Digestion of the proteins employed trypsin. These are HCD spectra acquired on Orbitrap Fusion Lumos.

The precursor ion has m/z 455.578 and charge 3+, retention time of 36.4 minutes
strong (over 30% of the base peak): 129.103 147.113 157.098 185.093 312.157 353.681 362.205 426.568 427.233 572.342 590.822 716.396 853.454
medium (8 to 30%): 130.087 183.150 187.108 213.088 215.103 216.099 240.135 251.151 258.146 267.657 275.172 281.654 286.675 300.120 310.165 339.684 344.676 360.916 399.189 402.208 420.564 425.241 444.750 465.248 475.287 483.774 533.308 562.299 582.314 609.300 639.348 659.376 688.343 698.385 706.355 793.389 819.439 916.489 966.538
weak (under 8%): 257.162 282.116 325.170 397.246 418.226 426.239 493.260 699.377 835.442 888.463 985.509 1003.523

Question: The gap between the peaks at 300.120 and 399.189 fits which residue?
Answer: It works out to 99.069, which fits valine (V) (residue mass 99.068).

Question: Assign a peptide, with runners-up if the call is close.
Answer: SPDVIHGSPISQK [99%]

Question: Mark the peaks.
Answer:
129.10,y1-18
130.09,y1-17
147.11,y1
157.10,a2
185.09,b2
187.11,internal-DV-28
213.09,internal-PD
215.10,internal-DV
216.10,internal-SQ
251.15,internal-IH
257.16,y2-18
258.15,y2-17
275.17,y2
286.68,y5^2
300.12,b3
312.16,internal-PDV
325.17,b6^2
344.68,b7-18^2
353.68,b7^2
362.21,y3
399.19,b4
418.23,y8-18^2
425.24,internal-PDVI
426.24,internal-PISQ
426.57,y12^3
427.23,y8^2
465.25,internal-DVIH
475.29,y4
483.77,y9^2
493.26,b10-18^2
533.31,y10^2
562.30,internal-PDVIH
572.34,y5
582.31,y11-17^2
590.82,y11^2
639.35,y12^2
659.38,y6
688.34,b7-18
698.39,y7-18
699.38,y7-17
706.36,b7
716.40,y7
793.39,b8
835.44,y8-18
853.45,y8
966.54,y9
985.51,b10-18
1003.52,b10